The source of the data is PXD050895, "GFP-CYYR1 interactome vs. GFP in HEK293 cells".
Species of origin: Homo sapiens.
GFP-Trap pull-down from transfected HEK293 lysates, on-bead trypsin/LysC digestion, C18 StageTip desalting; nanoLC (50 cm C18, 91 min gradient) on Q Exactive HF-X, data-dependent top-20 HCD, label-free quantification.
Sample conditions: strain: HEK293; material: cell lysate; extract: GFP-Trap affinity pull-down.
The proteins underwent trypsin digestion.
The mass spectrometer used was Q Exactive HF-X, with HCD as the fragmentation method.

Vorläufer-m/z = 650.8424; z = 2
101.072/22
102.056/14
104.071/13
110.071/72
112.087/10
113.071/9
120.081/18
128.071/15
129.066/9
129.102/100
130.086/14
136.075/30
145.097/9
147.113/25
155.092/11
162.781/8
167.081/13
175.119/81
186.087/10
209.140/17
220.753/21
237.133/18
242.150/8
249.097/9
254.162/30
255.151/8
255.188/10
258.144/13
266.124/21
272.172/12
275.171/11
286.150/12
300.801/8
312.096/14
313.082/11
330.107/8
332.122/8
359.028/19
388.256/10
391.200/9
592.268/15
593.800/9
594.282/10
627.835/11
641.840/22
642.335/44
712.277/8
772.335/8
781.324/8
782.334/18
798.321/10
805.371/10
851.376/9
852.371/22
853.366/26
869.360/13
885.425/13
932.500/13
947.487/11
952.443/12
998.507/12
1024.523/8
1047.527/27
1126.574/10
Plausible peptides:
#1 PRDNMASLIQR, probability 0.99
Molecular formula: C53H93N19O17S; Calculated mass: 1299.6718 Da; Precursor error: -1.2 ppm; Matched intensity: 30%; Bonds covered: 6 of 10; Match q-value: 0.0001; Species: Homo sapiens; Observed mass: 1299.670 Da
Fragment assignments: 101.072 imm(Q), 112.087 imm(R-NH3), 175.119 y_1, 237.133 b_2-NH3, 254.162 b_2, 286.150 y_2-NH3, 593.800 y_10-NH3++, 641.840 p-H2O++, 642.335 p-NH3++, 772.335 b_7, 885.425 b_8, 932.500 y_8, 998.507 b_9, 1047.527 y_9, 1126.574 b_10